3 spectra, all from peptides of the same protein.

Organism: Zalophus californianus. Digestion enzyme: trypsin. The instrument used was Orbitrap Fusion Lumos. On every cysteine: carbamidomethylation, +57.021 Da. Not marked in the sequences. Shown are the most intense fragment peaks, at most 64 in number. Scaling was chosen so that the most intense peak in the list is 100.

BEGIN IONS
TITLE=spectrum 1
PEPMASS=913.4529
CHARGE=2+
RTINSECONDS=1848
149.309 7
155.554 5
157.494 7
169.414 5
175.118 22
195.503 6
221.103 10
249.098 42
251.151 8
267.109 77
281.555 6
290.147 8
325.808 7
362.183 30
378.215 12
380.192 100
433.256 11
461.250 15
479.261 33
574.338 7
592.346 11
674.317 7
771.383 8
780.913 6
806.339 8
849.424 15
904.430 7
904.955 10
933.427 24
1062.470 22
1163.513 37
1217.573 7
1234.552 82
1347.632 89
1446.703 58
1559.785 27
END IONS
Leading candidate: EHLVLATEKQEEEDR [99%]
Fragment ions:
  380.19 b3
  1347.63 y11
  1234.55 y10
  267.11 b2
  1446.70 y12
  249.10 b2-18
  1163.51 y9
  479.26 b4
  362.18 b3-18
  1559.79 y13
  933.43 y7
  1062.47 y8
  175.12 y1
  461.25 b4-18
  592.35 b5
  251.15 internal HL
  290.15 y2
  674.32 y11(2+)
  574.34 b5-18

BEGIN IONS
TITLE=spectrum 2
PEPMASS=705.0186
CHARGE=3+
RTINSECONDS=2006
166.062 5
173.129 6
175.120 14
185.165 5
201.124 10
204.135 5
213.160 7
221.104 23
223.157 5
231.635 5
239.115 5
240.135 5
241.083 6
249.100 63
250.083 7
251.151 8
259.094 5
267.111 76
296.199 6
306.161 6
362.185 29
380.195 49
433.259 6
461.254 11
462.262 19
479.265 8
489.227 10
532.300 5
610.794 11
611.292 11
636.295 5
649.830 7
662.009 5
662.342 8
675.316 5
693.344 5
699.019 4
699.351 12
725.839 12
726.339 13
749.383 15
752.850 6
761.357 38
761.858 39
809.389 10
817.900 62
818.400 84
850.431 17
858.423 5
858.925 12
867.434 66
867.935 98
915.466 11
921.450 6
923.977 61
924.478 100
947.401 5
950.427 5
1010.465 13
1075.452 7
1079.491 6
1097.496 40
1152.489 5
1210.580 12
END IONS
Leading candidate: EHLVLATEKQEEEDRMR [99%]
Fragment ions:
  924.48 y15(2+) isotope
  867.94 y14(2+) isotope
  818.40 y13(2+) isotope
  267.11 b2
  867.43 y14(2+)
  249.10 b2-18
  817.90 y13(2+)
  923.98 y15(2+)
  380.20 b3
  761.86 y12(2+) isotope
  761.36 y12(2+)
  362.19 b3-18
  462.26 y3
  175.12 y1
  726.34 y11(2+) isotope
  725.84 y11(2+)
  858.93 y14-17(2+)
  699.35 prec-17(3+)
  611.29 y9(2+) isotope
  915.47 y15-17(2+)
  610.79 y9(2+)
  461.25 b4-18
  809.39 y13-17(2+)
  251.15 internal HL
  662.34 y16(3+) isotope
  479.27 b4
  213.16 internal LV
  1075.45 y8-17
  752.85 y12-17(2+)
  241.08 internal EE-18
  306.16 y2
  675.32 y10(2+)
  239.12 a2
  223.16 internal HL-28
  662.01 y16(3+)
  185.17 internal LV-28
  240.14 b4(2+)
  231.64 y3(2+)
  947.40 y7-17
  858.42 y14-18(2+)
  259.09 internal EE
  699.02 prec-18(3+)

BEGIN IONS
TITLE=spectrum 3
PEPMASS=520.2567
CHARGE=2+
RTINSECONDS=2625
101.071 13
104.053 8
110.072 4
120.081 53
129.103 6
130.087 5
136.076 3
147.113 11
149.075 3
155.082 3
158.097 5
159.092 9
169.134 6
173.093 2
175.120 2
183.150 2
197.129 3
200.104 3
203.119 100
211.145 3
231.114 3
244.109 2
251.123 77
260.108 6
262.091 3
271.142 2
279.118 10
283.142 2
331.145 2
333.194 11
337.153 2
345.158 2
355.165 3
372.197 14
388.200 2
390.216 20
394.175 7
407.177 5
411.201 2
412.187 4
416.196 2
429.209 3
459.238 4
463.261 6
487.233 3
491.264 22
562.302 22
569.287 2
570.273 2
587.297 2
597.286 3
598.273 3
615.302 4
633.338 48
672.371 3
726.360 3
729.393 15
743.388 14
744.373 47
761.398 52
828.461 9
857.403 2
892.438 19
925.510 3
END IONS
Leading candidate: FMQAATGWK [99%]
Fragment ions:
  251.12 a2
  120.08 immonium F
  761.40 y7
  633.34 y6
  744.37 y7-17
  491.26 y4
  562.30 y5
  390.22 y3
  892.44 y8
  372.20 y7-18(2+)
  743.39 y7-18
  101.07 immonium Q
  333.19 y2
  147.11 y1
  279.12 b2
  159.09 immonium W
  104.05 immonium M
  260.11 internal MQ
  129.10 y1-18
  407.18 b3
  130.09 y1-17
  200.10 internal QA
  155.08 internal AT-18
  331.15 internal MQA
  244.11 internal GW
  345.16 internal TGW
  271.14 internal QAA
  173.09 internal AT
  416.20 internal ATGW
Probable co-eluting peptide: IPVGPETLGR [z=2] - y1 175.12, b2 211.15, y6 672.37, y7 729.39, y8 828.46, y9 925.51

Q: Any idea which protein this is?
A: Angiotensinogen (AGT, A0A6J2D9B9).

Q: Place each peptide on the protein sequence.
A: EHLVLATEKQEEEDR (77-91), EHLVLATEKQEEEDRMR (77-93), FMQAATGWK (245-253).

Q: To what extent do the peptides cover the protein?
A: Sequence coverage: 26/477 residues, 5%.